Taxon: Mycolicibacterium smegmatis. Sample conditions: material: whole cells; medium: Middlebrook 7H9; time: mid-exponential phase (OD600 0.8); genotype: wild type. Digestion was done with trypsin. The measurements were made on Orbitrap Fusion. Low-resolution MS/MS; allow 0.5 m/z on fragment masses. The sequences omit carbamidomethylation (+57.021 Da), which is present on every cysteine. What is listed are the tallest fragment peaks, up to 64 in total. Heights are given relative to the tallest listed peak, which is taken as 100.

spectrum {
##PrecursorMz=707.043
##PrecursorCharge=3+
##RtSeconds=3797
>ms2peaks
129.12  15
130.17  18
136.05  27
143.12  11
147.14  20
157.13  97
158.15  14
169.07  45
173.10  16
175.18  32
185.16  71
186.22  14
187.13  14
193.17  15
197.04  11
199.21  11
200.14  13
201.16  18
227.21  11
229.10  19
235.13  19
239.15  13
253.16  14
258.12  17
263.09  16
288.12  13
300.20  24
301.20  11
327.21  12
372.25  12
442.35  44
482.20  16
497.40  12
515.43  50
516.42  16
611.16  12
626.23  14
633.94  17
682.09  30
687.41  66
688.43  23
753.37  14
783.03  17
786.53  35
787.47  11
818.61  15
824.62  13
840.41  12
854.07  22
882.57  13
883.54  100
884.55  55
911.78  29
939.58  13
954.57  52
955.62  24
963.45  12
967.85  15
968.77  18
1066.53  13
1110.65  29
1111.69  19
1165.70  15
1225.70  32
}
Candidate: ALIDAATTHDGVAPVGDQVLR
Chance of being right: 99%
Modified residues: none; Monoisotopic mass: 2118.1069 Da; Bonds covered: 16 of 20; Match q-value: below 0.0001; Neutral mass: 2118.107 Da
What each peak is: [(175.18, "y1"), (288.12, "y2"), (515.43, "y4"), (687.41, "y6"), (786.53, "y7"), (883.54, "y8"), (442.35, "y8²⁺"), (954.57, "y9"), (1110.65, "y11"), (1225.70, "y12"), (682.09, "y13²⁺"), (783.03, "y15²⁺"), (818.61, "y16²⁺"), (854.07, "y17²⁺"), (911.78, "y18²⁺"), (185.16, "b2"), (1066.53, "b11"), (1165.70, "b12"), (497.40, "y4-H2O"), (157.13, "a2 or y1-H2O"), (516.42, "y4 M+1"), (688.43, "y6 M+1"), (787.47, "y7 M+1"), (884.55, "y8 M+1"), (955.62, "y9 M+1"), (1111.69, "y11 M+1")]